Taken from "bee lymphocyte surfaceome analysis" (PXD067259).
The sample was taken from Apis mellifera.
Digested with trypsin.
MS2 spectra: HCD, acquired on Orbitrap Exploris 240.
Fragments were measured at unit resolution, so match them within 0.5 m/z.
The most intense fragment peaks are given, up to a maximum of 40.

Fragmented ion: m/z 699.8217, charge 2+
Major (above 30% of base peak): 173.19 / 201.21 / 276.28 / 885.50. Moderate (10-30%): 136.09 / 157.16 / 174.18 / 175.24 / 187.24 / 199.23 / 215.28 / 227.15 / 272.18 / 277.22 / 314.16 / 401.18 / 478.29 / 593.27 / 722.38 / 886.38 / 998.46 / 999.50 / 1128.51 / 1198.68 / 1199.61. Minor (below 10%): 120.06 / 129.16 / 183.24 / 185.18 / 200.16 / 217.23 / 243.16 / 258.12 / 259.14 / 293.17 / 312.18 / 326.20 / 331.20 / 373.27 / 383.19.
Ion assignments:
ion	m/z
y1+	175.24
y2+	276.28
y4+	478.29
y5+	593.27
y6+	722.38
y7+	885.50
y8+	998.46
y10+	1198.68
b2+	201.21
b3+	272.18
b4+	401.18
y1-H2O+	157.16
y2-NH3+	259.14
b2-H2O+	183.24
b4-H2O+	383.19
a2+	173.19
a4+ or y3-H2O+	373.27
imm. Y	136.09
y7+ 13C	886.38
y10+ 13C	1199.61
Call: SIAELYEDSDTR - high, 99%
Modifications: none | Calculated monoisotopic mass: 1397.6311 Da | Precursor mass error: -1.6 ppm | Matched intensity: 71% | Backbone bonds with an ion: 9 of 11 | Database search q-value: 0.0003 | Species: Apis mellifera | Order not shown by the fragments: S1-I2, S9-D10